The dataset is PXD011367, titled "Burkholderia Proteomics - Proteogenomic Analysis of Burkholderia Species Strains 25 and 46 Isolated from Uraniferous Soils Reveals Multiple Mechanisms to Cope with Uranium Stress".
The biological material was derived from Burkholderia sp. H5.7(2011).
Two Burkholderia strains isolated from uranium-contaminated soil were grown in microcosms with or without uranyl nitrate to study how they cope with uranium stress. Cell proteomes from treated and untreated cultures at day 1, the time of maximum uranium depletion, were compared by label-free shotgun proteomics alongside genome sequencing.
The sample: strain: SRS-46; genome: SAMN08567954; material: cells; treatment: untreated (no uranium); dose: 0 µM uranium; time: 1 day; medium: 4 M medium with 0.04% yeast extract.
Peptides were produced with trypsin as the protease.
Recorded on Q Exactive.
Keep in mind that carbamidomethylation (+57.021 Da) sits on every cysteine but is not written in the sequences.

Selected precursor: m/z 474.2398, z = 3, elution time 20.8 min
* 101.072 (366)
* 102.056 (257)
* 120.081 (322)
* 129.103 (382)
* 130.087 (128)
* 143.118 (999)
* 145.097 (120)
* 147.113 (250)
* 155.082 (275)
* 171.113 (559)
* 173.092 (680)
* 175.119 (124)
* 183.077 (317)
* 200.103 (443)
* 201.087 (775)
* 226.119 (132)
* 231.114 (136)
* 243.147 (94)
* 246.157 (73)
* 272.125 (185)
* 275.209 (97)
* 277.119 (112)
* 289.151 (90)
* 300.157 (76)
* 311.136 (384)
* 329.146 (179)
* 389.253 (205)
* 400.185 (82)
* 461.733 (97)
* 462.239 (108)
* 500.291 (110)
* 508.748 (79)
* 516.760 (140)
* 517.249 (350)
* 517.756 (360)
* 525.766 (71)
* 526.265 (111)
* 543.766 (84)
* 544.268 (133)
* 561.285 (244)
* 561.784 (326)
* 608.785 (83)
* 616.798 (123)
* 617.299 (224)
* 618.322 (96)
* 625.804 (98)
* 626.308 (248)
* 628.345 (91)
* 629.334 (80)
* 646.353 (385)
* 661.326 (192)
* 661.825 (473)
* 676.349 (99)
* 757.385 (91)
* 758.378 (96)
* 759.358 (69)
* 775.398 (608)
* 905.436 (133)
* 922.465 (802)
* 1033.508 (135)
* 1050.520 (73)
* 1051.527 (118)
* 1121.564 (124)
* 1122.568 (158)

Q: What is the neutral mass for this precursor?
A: Taking the proton mass 1.00728 off the m/z and then multiplying by 3 gives 1419.698 Da.

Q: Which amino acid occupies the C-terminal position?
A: Lysine, i.e. K.

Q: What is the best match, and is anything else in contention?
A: VAEAQFEEQNKK [99%]

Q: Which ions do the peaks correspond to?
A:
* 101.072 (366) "imm(Q)"
* 102.056 (257) "imm(E)"
* 120.081 (322) "imm(F)"
* 129.103 (382) "y1-18"
* 130.087 (128) "y1-17"
* 143.118 (999) "a2"
* 145.097 (120) "unassigned"
* 147.113 (250) "y1"
* 155.082 (275) "unassigned"
* 171.113 (559) "b2"
* 173.092 (680) "int(AE-28)"
* 175.119 (124) "unassigned"
* 183.077 (317) "int(AE-18)"
* 200.103 (443) "int(AQ)"
* 201.087 (775) "int(AE)"
* 226.119 (132) "unassigned"
* 231.114 (136) "unassigned"
* 243.147 (94) "int(NK)"
* 246.157 (73) "unassigned"
* 272.125 (185) "int(AEA)"
* 275.209 (97) "y2"
* 277.119 (112) "int(FE)"
* 289.151 (90) "unassigned"
* 300.157 (76) "b3"
* 311.136 (384) "int(EAQ-18)"
* 329.146 (179) "int(EAQ)"
* 389.253 (205) "y3"
* 400.185 (82) "int(AEAQ)"
* 461.733 (97) "y7^2"
* 462.239 (108) "y7^2 M+1"
* 500.291 (110) "y4-17"
* 508.748 (79) "unassigned"
* 516.760 (140) "y8-18^2"
* 517.249 (350) "y8-17^2"
* 517.756 (360) "y8-17^2 M+1"
* 525.766 (71) "y8^2"
* 526.265 (111) "unassigned"
* 543.766 (84) "unassigned"
* 544.268 (133) "unassigned"
* 561.285 (244) "y9^2"
* 561.784 (326) "y9^2 M+1"
* 608.785 (83) "unassigned"
* 616.798 (123) "y10-18^2"
* 617.299 (224) "y10-17^2"
* 618.322 (96) "unassigned"
* 625.804 (98) "y10^2"
* 626.308 (248) "unassigned"
* 628.345 (91) "y5-18"
* 629.334 (80) "y5-17"
* 646.353 (385) "y5"
* 661.326 (192) "y11^2"
* 661.825 (473) "unassigned"
* 676.349 (99) "unassigned"
* 757.385 (91) "y6-18"
* 758.378 (96) "y6-17"
* 759.358 (69) "unassigned"
* 775.398 (608) "y6"
* 905.436 (133) "y7-17"
* 922.465 (802) "y7"
* 1033.508 (135) "y8-17"
* 1050.520 (73) "y8"
* 1051.527 (118) "unassigned"
* 1121.564 (124) "y9"
* 1122.568 (158) "y9 M+1"

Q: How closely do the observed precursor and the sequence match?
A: Computed m/z 474.2404, giving -1.3 ppm error.

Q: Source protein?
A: Phasin (PHA-granule associated protein) (VL15_23155, A0A0J5WHF0, Burkholderia cepacia), residues 101 to 112 (not unique: other genes encoding it, 4).